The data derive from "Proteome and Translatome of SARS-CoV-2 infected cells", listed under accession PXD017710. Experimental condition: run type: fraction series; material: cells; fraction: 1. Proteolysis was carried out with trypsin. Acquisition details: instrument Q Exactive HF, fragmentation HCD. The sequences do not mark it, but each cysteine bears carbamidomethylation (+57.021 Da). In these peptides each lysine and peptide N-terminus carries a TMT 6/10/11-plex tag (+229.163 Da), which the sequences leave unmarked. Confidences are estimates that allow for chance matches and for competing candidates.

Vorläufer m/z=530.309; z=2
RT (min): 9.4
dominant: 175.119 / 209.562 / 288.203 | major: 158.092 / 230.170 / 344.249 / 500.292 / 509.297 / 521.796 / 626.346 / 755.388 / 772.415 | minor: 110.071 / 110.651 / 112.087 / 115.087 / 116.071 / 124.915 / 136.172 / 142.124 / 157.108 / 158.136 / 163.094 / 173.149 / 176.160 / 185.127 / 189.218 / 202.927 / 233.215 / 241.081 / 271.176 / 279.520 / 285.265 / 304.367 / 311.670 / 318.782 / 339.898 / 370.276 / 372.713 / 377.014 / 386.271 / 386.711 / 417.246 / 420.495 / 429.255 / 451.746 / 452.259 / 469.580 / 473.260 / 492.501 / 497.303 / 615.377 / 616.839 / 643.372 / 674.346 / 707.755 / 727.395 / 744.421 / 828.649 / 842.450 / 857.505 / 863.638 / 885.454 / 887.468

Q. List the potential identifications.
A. REGAEIR (confidence 85%); or another sequence or form (confidence 15%)

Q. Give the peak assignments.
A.
175.12,y1
288.20,y2
417.25,y3
674.35,y6
386.27,b1
643.37,b4
772.42,b5
386.71,b5++
157.11,y1-H2O
158.09,y1-NH3
271.18,y2-NH3
497.30,b2-H2O
626.35,b4-NH3
755.39,b5-NH3
615.38,a4
744.42,a5
521.80,prec-NH3++
112.09,imm. R-NH3
230.17,cleaved tag

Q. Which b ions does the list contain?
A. b1, b4 and b5.

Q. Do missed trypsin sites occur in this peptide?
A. The missed-cleavage count is 1, with no cut after R1.